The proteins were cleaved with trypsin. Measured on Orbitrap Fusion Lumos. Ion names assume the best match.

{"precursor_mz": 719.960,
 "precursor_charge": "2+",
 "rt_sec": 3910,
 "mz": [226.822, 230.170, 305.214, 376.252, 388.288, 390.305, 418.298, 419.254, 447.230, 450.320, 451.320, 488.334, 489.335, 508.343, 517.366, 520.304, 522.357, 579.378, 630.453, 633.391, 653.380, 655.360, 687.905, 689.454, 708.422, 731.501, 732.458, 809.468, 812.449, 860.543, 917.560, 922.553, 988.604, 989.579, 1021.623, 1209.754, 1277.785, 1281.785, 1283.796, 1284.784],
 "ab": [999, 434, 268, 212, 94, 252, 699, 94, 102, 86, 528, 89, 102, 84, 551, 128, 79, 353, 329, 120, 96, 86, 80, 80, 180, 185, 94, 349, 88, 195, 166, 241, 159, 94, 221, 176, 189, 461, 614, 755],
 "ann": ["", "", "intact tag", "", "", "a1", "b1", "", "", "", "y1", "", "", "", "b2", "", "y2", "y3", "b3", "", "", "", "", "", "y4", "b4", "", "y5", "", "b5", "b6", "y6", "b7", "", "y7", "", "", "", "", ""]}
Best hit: (tmtpro)-LVLTEGAK(tmtpro) (firm, 99%)
Mods: a TMTpro tag on the N-terminus and a TMTpro tag on K8 | Molecular formula: C53[13C]14H117N11[15N]4O18 | Monoisotopic mass: 1437.9052 Da | Intensity explained: 47% | Bonds covered: 7 of 7 | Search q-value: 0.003 | Observed mass: 1437.905 Da | Termini: one end was not made by the enzyme